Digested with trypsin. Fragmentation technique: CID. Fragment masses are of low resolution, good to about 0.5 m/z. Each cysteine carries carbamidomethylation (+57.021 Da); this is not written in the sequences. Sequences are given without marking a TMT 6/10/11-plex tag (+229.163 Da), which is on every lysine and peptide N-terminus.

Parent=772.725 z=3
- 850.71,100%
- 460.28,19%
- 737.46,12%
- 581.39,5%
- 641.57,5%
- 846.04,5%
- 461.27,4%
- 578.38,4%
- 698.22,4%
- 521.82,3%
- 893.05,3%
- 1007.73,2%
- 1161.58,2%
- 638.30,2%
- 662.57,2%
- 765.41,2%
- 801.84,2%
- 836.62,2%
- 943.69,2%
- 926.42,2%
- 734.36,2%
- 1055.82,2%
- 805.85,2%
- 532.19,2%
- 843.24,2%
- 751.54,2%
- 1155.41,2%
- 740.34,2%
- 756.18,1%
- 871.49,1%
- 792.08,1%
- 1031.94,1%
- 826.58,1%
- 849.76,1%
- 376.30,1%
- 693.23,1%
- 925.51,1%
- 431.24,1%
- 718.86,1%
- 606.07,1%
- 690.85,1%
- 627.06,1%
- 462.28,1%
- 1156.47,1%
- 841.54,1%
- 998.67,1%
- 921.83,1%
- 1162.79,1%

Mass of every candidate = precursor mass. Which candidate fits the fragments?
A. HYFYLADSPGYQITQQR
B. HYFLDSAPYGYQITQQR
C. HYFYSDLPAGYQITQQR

C: HYFYSDLPAGYQITQQR.

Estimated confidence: confident
Interpreted peaks:
521.82: b6^2
578.38: b7^2
581.39: y10^2
638.30: y11^2
662.57: b9^2
893.05: b13^2
1007.73: b15^2
1161.58: y10